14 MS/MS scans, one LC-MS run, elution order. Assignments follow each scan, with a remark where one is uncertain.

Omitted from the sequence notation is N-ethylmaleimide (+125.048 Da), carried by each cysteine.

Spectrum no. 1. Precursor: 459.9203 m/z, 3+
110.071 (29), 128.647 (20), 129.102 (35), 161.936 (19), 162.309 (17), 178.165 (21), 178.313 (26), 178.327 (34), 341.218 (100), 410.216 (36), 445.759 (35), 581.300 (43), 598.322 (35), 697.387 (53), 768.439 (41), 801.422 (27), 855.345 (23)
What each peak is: [(341.22, "y3"), (598.32, "y5"), (697.39, "y6"), (768.44, "y7"), (129.10, "y1-H2O"), (581.30, "y5-NH3")]
Ranking:
- KQPQQAVQEPPK	0.90
Mods: none | Mass error: -1.6 ppm | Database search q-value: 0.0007

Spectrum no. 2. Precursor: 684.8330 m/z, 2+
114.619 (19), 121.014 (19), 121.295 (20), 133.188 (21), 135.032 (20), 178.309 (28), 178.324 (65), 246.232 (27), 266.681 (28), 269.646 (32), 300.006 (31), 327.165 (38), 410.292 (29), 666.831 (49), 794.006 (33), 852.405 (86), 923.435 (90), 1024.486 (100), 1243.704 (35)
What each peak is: [(852.41, "y8"), (923.44, "y9"), (1024.49, "y10"), (327.17, "b4-H2O")]
Ranking:
- SGTVTASTSSTDVR	0.60
- anything else	0.40

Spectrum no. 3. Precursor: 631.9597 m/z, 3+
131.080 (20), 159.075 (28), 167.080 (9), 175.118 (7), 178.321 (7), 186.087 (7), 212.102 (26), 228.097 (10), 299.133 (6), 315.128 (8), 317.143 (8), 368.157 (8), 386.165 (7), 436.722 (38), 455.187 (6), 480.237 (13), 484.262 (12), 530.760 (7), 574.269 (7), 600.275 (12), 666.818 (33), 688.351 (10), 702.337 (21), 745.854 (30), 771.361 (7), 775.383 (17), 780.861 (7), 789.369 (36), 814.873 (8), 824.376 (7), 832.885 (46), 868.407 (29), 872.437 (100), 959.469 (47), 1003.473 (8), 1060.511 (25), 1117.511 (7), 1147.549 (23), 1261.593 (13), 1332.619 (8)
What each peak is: [(175.12, "y1"), (484.26, "y4"), (688.35, "y6"), (775.38, "y7"), (872.44, "y8"), (436.72, "y8 2+"), (959.47, "y9"), (480.24, "y9 2+"), (1060.51, "y10"), (530.76, "y10 2+"), (1147.55, "y11"), (1261.59, "y12"), (1332.62, "y13"), (666.82, "y13 2+"), (702.34, "y14 2+"), (745.85, "y15 2+"), (789.37, "y16 2+"), (832.89, "y17 2+"), (868.41, "y18 2+"), (159.08, "b2"), (317.14, "b4"), (780.86, "y16-NH3 2+"), (824.38, "y17-NH3 2+"), (212.10, "b3-H2O"), (299.13, "b4-H2O"), (386.17, "b5-H2O"), (131.08, "a2"), (186.09, "AN internal")]
Ranking:
- ASASSSAANSTSPSGFTHAR	0.99
Mods: none | Mass error: -2.1 ppm | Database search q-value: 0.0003

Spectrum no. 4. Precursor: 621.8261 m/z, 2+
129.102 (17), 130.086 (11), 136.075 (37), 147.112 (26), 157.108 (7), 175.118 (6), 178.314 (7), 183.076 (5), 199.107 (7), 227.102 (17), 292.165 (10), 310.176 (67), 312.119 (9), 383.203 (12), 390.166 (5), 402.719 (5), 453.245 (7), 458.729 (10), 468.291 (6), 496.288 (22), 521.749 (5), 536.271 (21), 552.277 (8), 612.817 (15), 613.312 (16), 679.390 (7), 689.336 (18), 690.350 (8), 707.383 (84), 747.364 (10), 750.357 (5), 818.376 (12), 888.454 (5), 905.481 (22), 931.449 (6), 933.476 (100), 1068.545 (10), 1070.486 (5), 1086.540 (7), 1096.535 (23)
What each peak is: [(147.11, "y1"), (310.18, "y2"), (536.27, "y4"), (747.36, "y6"), (1086.54, "y9"), (383.20, "b3"), (496.29, "b4"), (707.38, "b6"), (402.72, "b7 2+"), (933.48, "b8"), (1096.54, "b9"), (129.10, "y1-H2O"), (130.09, "y1-NH3"), (292.17, "y2-H2O"), (1068.55, "y9-H2O"), (690.35, "b6-NH3"), (458.73, "b8-NH3 2+"), (468.29, "a4"), (679.39, "a6"), (905.48, "a8"), (612.82, "precursor-H2O 2+"), (613.31, "precursor-NH3 2+"), (199.11, "PE-CO internal"), (227.10, "PE internal"), (390.17, "PEY internal"), (136.08, "imm(Y)")]
Ranking:
- RPEIPNPEYK	0.99
Mods: none | Mass error: -2.2 ppm | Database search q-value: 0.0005

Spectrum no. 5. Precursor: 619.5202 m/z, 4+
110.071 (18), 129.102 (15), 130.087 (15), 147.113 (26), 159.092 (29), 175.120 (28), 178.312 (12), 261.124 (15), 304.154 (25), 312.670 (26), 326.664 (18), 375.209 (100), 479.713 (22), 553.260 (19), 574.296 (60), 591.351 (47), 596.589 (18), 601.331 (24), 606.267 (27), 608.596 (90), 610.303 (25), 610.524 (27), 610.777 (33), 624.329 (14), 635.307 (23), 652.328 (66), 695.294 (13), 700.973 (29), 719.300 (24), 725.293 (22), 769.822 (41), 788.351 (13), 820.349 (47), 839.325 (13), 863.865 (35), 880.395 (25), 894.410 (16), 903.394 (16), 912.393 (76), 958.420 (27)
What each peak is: [(147.11, "y1"), (375.21, "y3"), (958.42, "y8"), (479.71, "y8 2+"), (719.30, "y11 2+"), (769.82, "y12 2+"), (820.35, "y13 2+"), (863.87, "y14 2+"), (912.39, "y15 2+"), (608.60, "y15 3+"), (553.26, "b5"), (652.33, "b6"), (326.66, "b6 2+"), (700.97, "b18 3+"), (129.10, "y1-H2O"), (130.09, "y1-NH3"), (261.12, "y2-NH3"), (788.35, "y13-CH4SO 2+"), (880.40, "y15-CH4SO 2+"), (903.39, "y15-H2O 2+"), (624.33, "a6"), (110.07, "imm(H)"), (159.09, "imm(W)")]
Ranking:
- WATHGVPSTTNCHPHM(+15.99)SDPMK	0.90
Mods: oxidation on M16 | Mass error: -2.0 ppm | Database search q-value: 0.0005

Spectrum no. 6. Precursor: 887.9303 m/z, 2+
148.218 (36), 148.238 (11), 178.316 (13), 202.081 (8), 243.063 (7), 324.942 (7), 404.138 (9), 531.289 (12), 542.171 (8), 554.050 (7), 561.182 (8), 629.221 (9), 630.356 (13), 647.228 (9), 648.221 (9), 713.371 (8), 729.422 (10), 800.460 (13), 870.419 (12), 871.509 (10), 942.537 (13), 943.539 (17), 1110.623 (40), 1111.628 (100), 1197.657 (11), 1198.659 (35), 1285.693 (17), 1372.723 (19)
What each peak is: [(531.29, "y6"), (630.36, "y7"), (729.42, "y8"), (800.46, "y9"), (871.51, "y10"), (942.54, "y11"), (1110.62, "y13"), (1197.66, "y14"), (404.14, "b4"), (561.18, "b6-NH3"), (647.23, "b7-H2O")]
Ranking:
- SDSNSSSPAAAAVVNGAAAK	0.90
Mods: none | Mass error: -1.8 ppm | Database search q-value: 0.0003

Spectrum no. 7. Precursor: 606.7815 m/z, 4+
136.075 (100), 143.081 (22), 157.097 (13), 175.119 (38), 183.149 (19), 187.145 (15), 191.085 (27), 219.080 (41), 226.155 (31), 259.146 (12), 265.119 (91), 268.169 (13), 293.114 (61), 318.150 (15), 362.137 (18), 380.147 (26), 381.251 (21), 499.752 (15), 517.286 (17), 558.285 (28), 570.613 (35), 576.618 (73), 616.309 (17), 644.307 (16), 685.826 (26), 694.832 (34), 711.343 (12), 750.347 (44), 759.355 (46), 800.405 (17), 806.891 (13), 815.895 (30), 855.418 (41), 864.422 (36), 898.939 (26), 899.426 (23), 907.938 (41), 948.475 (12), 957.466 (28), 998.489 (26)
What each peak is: [(175.12, "y1"), (517.29, "y4"), (259.15, "y4 2+"), (558.29, "y9 2+"), (644.31, "y11 2+"), (694.83, "y12 2+"), (759.36, "y13 2+"), (815.90, "y14 2+"), (864.42, "y15 2+"), (576.62, "y15 3+"), (907.94, "y16 2+"), (957.47, "y17 2+"), (711.34, "y19 3+"), (293.11, "b2"), (380.15, "b3"), (685.83, "y12-H2O 2+"), (750.35, "y13-H2O 2+"), (806.89, "y14-H2O 2+"), (855.42, "y15-H2O 2+"), (898.94, "y16-H2O 2+"), (899.43, "y16-NH3 2+"), (948.48, "y17-H2O 2+"), (362.14, "b3-H2O"), (265.12, "a2"), (191.09, "SM-CO internal"), (219.08, "SM internal"), (318.15, "SMV internal"), (136.08, "imm(Y)")]
Ranking:
- YESMVSPLETGDTPREDGERR	0.99
Mods: none | Mass error: -2.2 ppm | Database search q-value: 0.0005

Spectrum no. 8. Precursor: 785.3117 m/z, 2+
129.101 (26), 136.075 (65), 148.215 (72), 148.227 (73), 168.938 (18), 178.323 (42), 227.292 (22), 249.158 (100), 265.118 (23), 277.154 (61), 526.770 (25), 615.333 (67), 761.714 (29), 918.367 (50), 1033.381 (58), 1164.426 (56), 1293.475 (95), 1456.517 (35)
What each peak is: [(918.37, "y7"), (1033.38, "y8"), (1164.43, "y9"), (1293.48, "y10"), (1456.52, "y11"), (277.15, "b2"), (129.10, "y1-H2O"), (249.16, "a2"), (136.08, "imm(Y)")]
Ranking:
- IYEMDCDANENK	0.90
Mods: only the fixed ones | Mass error: -2.2 ppm | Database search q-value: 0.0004

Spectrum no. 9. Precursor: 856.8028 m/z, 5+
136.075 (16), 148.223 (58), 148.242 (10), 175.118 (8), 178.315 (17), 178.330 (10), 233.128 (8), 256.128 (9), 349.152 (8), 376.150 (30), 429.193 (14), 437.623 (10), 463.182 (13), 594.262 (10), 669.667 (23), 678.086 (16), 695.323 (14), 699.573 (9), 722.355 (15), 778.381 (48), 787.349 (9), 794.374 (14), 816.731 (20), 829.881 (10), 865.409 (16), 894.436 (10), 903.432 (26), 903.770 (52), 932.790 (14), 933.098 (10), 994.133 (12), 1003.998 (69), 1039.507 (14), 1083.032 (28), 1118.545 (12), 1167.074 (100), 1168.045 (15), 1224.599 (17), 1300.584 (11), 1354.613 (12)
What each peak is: [(175.12, "y1"), (1004.00, "y18 2+"), (669.67, "y18 3+"), (1039.51, "y19 2+"), (1083.03, "y20 2+"), (722.36, "y20 3+"), (1118.55, "y21 2+"), (1167.07, "y22 2+"), (778.38, "y22 3+"), (1224.60, "y23 2+"), (816.73, "y23 3+"), (903.43, "y25 3+"), (994.13, "y28 3+"), (594.26, "b5"), (794.37, "b7"), (865.41, "b8"), (1300.58, "b12"), (256.13, "PAS internal"), (349.15, "YGQ internal"), (376.15, "PYD internal"), (463.18, "SPYD internal"), (136.08, "imm(Y)"), (903.77, "y25 3+ 13C")]
Ranking:
- AQHEQTVAQSGYGQSPYDPASAPVQHVETAGEGEEDVVRR	0.90
Mods: none | Mass error: -0.6 ppm | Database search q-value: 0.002

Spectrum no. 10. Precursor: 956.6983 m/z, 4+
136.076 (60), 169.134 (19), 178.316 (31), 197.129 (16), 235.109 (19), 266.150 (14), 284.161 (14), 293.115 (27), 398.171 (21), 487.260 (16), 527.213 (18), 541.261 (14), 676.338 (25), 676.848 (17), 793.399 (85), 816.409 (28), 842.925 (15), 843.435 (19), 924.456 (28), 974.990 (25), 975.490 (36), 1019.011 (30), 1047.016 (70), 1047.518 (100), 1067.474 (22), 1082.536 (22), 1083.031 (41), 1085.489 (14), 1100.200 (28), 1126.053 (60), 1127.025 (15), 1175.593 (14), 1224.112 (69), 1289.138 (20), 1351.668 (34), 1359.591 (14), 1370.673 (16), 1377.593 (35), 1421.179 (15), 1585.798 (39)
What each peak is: [(487.26, "y4"), (1351.67, "y12"), (676.34, "y12 2+"), (1585.80, "y14"), (793.40, "y14 2+"), (842.93, "y15 2+"), (924.46, "y16 2+"), (974.99, "y17 2+"), (1047.02, "y19 2+"), (1082.54, "y20 2+"), (1126.05, "y21 2+"), (1175.59, "y22 2+"), (1224.11, "y23 2+"), (816.41, "y23 3+"), (235.11, "b2"), (398.17, "b3"), (527.21, "b4"), (1085.49, "b10"), (1377.59, "b12"), (1067.47, "b10-H2O"), (1359.59, "b12-H2O"), (169.13, "PV-CO internal"), (197.13, "PV internal"), (266.15, "PVS-H2O internal"), (284.16, "PVS internal"), (293.12, "YE internal"), (136.08, "imm(Y)"), (975.49, "y17 2+ 13C"), (1047.52, "y19 2+ 13C"), (1083.03, "y20 2+ 13C")]
Ranking:
- YAYEPTSTATYEPVSAGSTYVPHPSSLHQSQPSQR	0.90
Mods: none | Mass error: -3.2 ppm | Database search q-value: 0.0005

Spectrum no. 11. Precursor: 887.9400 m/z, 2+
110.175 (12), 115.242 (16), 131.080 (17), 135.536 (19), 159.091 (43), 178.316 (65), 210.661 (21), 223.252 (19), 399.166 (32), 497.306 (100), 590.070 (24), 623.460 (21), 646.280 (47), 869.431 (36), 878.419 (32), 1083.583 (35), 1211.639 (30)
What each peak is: [(497.31, "y5"), (1083.58, "y11"), (1211.64, "y13"), (399.17, "b3-H2O"), (159.09, "imm(W)")]
Ranking:
- ETWFGAGQSSNLPPGVK	0.60
- anything else	0.40

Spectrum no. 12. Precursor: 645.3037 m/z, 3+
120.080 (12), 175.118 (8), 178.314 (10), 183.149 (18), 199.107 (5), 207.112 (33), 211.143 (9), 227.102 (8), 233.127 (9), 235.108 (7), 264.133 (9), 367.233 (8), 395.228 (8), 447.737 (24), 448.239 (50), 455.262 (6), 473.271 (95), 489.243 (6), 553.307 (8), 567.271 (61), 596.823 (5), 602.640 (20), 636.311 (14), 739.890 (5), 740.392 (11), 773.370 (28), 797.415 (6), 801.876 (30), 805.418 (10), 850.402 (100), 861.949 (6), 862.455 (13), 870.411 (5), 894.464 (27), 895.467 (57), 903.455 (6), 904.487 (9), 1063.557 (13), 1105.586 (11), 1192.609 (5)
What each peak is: [(175.12, "y1"), (489.24, "y4"), (636.31, "y5"), (870.41, "y7"), (773.37, "y12 2+"), (801.88, "y13 2+"), (850.40, "y14 2+"), (235.11, "b2"), (567.27, "b10-H2O 2+"), (207.11, "a2"), (120.08, "imm(F)")]
Ranking:
- SFPGPRPPCSFFEANR	0.90
Mods: only the fixed ones | Mass error: -2.5 ppm | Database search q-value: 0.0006

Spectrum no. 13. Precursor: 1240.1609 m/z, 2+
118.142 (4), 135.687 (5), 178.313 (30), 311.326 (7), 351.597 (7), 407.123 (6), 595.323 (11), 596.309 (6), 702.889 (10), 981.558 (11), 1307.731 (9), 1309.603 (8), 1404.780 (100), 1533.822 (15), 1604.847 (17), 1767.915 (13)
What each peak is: [(981.56, "y9"), (1307.73, "y13"), (1404.78, "y14"), (702.89, "y14 2+"), (1533.82, "y15"), (1604.85, "y16"), (1767.92, "y17"), (595.32, "b6-H2O"), (596.31, "b6-NH3")]
Ranking:
- VQNASLVYAEPPTGAPVPGETLIR	0.90
Mods: none | Mass error: -1.9 ppm | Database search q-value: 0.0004 | Protein: Enoyl reductase (ER) domain-containing protein (FGENESH: predicted gene_9.408, A0A0K3CPT9)

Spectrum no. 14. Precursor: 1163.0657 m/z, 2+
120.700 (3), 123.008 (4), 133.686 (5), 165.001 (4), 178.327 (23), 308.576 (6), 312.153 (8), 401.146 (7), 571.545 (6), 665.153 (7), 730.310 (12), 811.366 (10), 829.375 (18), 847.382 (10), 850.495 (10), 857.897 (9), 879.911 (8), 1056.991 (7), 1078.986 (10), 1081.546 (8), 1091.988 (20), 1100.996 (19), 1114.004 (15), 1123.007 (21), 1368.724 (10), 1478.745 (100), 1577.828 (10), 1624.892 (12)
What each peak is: [(1081.55, "y10"), (1478.75, "y14"), (1577.83, "y15"), (847.38, "b8"), (312.15, "b3-H2O"), (730.31, "b7-H2O"), (829.38, "b8-H2O")]
Ranking:
- DTLGEMTVPNSVGVEVSQFTSK	0.60
- anything else	0.40

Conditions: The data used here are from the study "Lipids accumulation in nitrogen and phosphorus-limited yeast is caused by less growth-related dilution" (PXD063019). Species listed for the study: Yarrowia lipolytica and Rhodotorula toruloides. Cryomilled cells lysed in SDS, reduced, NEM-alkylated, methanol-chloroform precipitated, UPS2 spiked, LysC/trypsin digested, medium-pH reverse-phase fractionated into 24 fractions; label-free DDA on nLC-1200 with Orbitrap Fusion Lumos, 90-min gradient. Experimental condition: strain: IFO0880; material: cells; method: label-free data-dependent acquisition, Orbitrap Fusion Lumos. Digest: trypsin. Fragmentation by HCD.